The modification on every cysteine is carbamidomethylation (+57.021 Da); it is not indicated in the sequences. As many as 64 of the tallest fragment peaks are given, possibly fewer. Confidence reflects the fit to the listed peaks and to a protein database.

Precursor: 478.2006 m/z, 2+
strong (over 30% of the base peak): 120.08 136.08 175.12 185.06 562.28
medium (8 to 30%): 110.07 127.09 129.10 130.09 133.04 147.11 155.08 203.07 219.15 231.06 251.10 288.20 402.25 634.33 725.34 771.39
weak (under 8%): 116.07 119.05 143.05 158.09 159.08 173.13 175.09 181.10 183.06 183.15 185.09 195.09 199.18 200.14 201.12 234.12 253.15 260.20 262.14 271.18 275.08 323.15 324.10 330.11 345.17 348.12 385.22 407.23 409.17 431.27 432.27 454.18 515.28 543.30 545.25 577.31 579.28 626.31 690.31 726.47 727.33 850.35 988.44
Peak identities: 175.12 y1 +R, 288.20 y2 +L, 402.25 y3 +N, 562.28 y4 +C, 725.34 y5 +Y, 231.06 b2 +DD, 158.09 y1-17, 271.18 y2-17, 385.22 y3-17, 545.25 y4-17, 203.07 a2, 275.08 internal CN, 324.10 internal YC, 133.04 Imm-C(cam), 136.08 Imm-Y
Plausible peptides:
  DDYCNLR (confident, 99%)
Elemental formula: C38H58N12O15S
Monoisotopic mass: 954.3865 Da
Precursor mass error: +0.1 ppm
Intensity explained: 44%
Bond coverage: 5 of 6

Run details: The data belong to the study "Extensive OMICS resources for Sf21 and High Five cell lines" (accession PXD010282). The study's record names Spodoptera frugiperda and Trichoplusia ni. Conditions of this sample: strain: Sf21; material: cells; extract: tryptic peptides, high pH reversed-phase prefractionated; method: MaxQuant Andromeda peak list, HCD FTMS. The proteins were cleaved with trypsin. Multiply charged fragments may be listed at their singly charged m/z, since the data were charge-deconvoluted.